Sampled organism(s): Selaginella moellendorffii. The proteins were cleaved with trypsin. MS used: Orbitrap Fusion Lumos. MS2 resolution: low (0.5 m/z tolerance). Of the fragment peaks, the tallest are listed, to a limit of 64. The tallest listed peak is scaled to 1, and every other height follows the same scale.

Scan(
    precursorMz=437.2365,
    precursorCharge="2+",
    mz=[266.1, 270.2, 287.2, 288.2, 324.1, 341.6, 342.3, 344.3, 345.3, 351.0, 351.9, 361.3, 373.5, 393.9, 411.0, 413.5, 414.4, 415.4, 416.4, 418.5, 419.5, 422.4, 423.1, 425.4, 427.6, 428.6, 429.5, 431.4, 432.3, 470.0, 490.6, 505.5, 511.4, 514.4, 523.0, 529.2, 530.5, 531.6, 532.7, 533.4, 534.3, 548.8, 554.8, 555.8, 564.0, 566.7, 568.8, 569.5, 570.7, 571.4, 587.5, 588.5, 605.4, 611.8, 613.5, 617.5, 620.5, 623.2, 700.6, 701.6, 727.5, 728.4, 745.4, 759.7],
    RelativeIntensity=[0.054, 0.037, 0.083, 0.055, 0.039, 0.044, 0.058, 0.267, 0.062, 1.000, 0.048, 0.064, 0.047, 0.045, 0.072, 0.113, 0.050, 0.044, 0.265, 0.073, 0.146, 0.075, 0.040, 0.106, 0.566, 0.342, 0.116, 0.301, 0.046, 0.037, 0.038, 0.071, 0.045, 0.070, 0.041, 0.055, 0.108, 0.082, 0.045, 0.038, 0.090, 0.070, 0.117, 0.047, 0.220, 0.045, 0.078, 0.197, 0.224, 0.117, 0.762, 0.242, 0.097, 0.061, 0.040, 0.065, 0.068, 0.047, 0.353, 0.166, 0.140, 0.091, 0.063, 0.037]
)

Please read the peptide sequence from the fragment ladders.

The uncharged mass of the precursor at m/z 437.2365 (2+) is 872.458 Da.

y ions, from the C-terminus, starting at water plus a proton (19.018):
y? 431.4: +412.4 = residues left unassigned
y? 530.5: +99.1 = V
y? 587.5: +57.0 = G
y? 700.6: +113.1 = L/I
End of the y ladder to MH+: 172.9 = residues left unassigned

Here is the b series, read from the N-terminus and starting from a proton (1.007):
b? 287.2: +286.2 = residues left unassigned
b? 344.3: +57.1 = G
b? 727.5: +383.2 = residues left unassigned
Gap from the last b ion to MH+ - H2O: 128.0 = K/Q

Given the precursor mass, the b ion at 727.5 and the y ion at 431.4 break bonds that are 284.4 apart: maybe F + H, or H + M(+15.99), or K/Q + R; order not shown

That gives <gap 172.9>LGV<gap 284.4>(K/Q); these steps do not settle the rest. Any L could be I.

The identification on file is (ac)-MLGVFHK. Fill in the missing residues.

- (ac)-M: calculated 173.051, observed 172.9
- FH: calculated 284.127, observed 284.4
The whole peptide comes to 872.458 Da, against 872.458 measured.

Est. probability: 95%
Peak annotations:
  287.2 b2
  344.3 b3
  351.0 y6++
  413.5 y3-H2O
  425.4 b4-H2O
  431.4 y3
  432.3 y3 isotope
  530.5 y4
  587.5 y5
  588.5 y5 isotope
  700.6 y6
  701.6 y6 isotope
  727.5 b6